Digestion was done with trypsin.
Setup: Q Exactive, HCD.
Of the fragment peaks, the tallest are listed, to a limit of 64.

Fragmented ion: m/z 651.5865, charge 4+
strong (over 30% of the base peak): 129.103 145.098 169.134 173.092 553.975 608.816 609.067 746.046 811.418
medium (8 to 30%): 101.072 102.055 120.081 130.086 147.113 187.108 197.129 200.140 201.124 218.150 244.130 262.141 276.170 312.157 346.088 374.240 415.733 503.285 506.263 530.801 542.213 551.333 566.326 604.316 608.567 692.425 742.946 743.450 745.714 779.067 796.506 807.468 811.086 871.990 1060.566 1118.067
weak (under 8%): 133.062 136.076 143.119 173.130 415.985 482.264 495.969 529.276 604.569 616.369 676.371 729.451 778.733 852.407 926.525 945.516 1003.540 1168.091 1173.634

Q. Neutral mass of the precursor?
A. A neutral mass of 2602.317 Da follows from (m/z − 1.00728) × 4.

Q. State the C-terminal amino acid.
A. Lysine, written K.

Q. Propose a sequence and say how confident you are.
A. TAPVDDDFEETGVRKVDILEGVAK (prob. 99%)

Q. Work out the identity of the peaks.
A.
102.055 → imm E
120.081 → imm F
129.103 → y1-H2O
130.086 → y1-NH3
145.098 → a2
147.113 → y1
173.092 → b2
200.140 → y2-H2O
201.124 → y2-NH3
218.150 → y2
312.157 → int. PVD
346.088 → int. DDD
374.240 → y4
503.285 → y5
542.213 → int. PVDDD
608.567 → y22^4
608.816 → y22^4 M+1
609.067 → y22^4 M+2
616.369 → y6
692.425 → y13^2
729.451 → y7
742.946 → y14^2
743.450 → y14^2 M+1
745.714 → y20^3
746.046 → y20^3 M+1
778.733 → y21^3
779.067 → y21^3 M+1
807.468 → y15^2
811.086 → y22^3
811.418 → y22^3 M+1
871.990 → y16^2
926.525 → y9-NH3
945.516 → y17^2
1118.067 → y20^2